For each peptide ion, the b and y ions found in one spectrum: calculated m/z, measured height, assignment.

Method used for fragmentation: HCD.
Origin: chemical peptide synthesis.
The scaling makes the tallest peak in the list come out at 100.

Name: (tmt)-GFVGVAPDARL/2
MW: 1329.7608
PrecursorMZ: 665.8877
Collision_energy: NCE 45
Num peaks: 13
287.192 37 b1
288.203 7 y2
359.240 100 y3
434.260 45 b2
533.328 18 b3
571.320 4 y5
590.350 58 b4
642.357 3 y6
689.418 26 b5
760.456 13 b6
798.447 4 y8
897.515 1 y9
972.535 5 b8

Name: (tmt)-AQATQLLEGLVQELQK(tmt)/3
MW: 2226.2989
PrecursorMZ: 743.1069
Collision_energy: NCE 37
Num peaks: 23
252.671 1 y2²⁺
301.207 2 b1
309.213 1 y3²⁺
376.276 65 y1
429.266 14 b2
437.763 1 y5²⁺
487.298 16 y6²⁺
500.303 17 b3
504.334 70 y2
601.351 18 b4
617.418 59 y3
729.409 100 b5
746.461 44 y4
842.493 95 b6
874.520 54 y5
955.577 28 b7
973.588 23 y6
1084.620 19 b8
1086.672 4 y7
1141.641 44 b9
1254.725 15 b10
1272.736 5 y9
1353.794 5 b11

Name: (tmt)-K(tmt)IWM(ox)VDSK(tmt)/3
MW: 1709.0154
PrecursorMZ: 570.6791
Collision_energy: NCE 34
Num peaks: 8
294.218 50 b1²⁺
350.760 75 b2²⁺
443.799 100 b3²⁺
463.308 100 y2
517.317 50 b4²⁺
578.335 50 y3
624.365 25 b6²⁺
677.403 50 y4

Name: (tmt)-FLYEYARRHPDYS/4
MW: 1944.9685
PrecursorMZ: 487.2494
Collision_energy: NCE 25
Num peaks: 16
106.050 12 y1
269.113 5 y2
377.239 31 b1
481.193 3 y4
486.225 8 y11³⁺
489.268 8 b9³⁺
490.323 69 b2
501.249 5 y8²⁺
559.961 100 b11³⁺
582.781 45 y9²⁺
614.316 53 b12³⁺
647.302 73 y10²⁺
653.386 14 b3
664.869 2 b8²⁺
728.834 24 y11²⁺
782.429 3 b4

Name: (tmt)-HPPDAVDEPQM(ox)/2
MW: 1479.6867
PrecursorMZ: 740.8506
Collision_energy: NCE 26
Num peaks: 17
166.053 10 y1
294.112 5 y2
367.229 19 b1
391.165 69 y3
423.737 2 b6²⁺
481.251 7 b7²⁺
520.207 5 y4
545.772 15 b8²⁺
594.298 8 b9²⁺
658.328 27 b10²⁺
676.362 14 b4
747.399 5 b5
846.467 17 b6
961.494 27 b7
1090.537 100 b8
1114.472 10 y10
1315.648 8 b10

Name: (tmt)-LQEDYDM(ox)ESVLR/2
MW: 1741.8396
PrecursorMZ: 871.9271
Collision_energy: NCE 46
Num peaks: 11
175.119 100 y1
288.203 15 y2
343.254 61 b1
387.271 15 y3
471.313 39 b2
474.303 37 y4
600.355 35 b3
603.346 15 y5
715.382 76 b4
878.446 13 b5
993.473 39 b6

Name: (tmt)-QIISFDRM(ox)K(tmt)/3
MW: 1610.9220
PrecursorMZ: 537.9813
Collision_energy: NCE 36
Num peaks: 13
120.081 50 imm F
340.210 56 y3²⁺
358.229 89 b1
376.276 78 y1
471.313 100 b2
523.311 22 y2
545.316 50 b7²⁺
584.397 67 b3
618.834 6 b8²⁺
627.858 33 y8²⁺
671.429 67 b4
818.497 11 b5
933.524 83 b6

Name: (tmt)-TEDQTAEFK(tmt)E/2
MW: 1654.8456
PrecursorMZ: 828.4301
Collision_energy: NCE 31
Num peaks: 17
331.218 20 b1
460.260 24 b2
505.318 21 y2
575.287 100 b3
652.387 31 y3
703.346 14 b4
754.904 53 b9²⁺
781.429 11 y4
804.394 13 b5
852.466 14 y5
875.431 9 b6
953.514 10 y6
1004.473 15 b7
1081.573 24 y7
1151.542 5 b8
1196.600 6 y8
1325.642 3 y9

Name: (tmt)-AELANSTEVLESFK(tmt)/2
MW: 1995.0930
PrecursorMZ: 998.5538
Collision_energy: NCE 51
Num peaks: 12
301.207 53 b1
376.276 12 y1
430.250 100 b2
523.344 3 y2
543.334 34 b3
610.376 3 y3
614.371 19 b4
728.414 10 b5
739.419 1 y4
815.446 4 b6
916.494 2 b7
1045.536 2 b8

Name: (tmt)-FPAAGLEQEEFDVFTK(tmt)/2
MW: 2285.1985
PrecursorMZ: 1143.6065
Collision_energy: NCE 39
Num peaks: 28
376.276 38 y1
377.239 100 b1
474.291 9 b2
477.323 39 y2
545.328 29 b3
616.366 23 b4
624.392 46 y3
673.387 21 b5
723.460 44 y4
786.471 13 b6
838.487 15 y5
915.514 15 b7
955.491 4 y15²⁺
985.556 15 y6
1043.572 7 b8
1114.598 10 y7
1172.615 7 b9
1243.641 9 y8
1301.657 5 b10
1371.699 6 y9
1448.726 2 b11
1500.742 5 y10
1563.753 8 b12
1613.826 1 y11
1662.821 2 b13
1670.848 3 y12
1741.885 2 y13
1909.974 4 y15

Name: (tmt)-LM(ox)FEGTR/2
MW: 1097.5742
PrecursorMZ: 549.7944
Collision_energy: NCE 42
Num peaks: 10
175.119 100 y1
276.167 6 y2
333.188 81 y3
343.254 67 b1
462.231 8 y4
490.290 15 b2
609.299 17 y5
637.358 6 b3
766.401 5 b4
823.422 3 b5